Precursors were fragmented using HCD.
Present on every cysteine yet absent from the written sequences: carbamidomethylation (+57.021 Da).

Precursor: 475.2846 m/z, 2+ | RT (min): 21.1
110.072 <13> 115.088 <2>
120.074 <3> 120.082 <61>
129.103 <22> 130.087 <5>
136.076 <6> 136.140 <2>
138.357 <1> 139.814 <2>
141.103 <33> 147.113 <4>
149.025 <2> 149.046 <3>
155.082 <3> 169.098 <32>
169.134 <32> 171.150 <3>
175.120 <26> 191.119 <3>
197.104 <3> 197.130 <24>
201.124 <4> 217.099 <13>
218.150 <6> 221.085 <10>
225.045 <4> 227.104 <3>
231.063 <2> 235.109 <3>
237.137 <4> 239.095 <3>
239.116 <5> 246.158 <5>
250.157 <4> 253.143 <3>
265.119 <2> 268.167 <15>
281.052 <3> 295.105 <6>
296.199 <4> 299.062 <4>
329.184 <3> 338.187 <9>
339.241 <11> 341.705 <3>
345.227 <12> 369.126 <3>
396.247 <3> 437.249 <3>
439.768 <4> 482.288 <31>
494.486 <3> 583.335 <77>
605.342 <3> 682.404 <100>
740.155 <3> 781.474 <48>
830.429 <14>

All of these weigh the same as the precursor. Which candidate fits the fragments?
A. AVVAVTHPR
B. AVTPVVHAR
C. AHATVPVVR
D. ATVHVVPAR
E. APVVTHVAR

APVVTHVAR (E). b and y ions matched to peaks: 2 for A, 4 for B, 2 for C, 3 for D and 12 for E.

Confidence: 99%
Identified fragments: 175.120 = y1+ | 246.158 = y2+ | 345.227 = y3+ | 482.288 = y4+ | 583.335 = y5+ | 682.404 = y6+ | 341.705 = y6++ | 781.474 = y7+ | 439.768 = y8++ | 169.098 = b2+ | 268.167 = b3+ | 605.342 = b6+ | 250.157 = b3-H2O+ | 141.103 = a2+ | 169.134 = internal PV-CO | 197.130 = internal PV | 201.124 = internal VT | 237.137 = internal HV | 239.116 = internal TH | 296.199 = internal PVV | 338.187 = internal VTH | 110.072 = imm(H)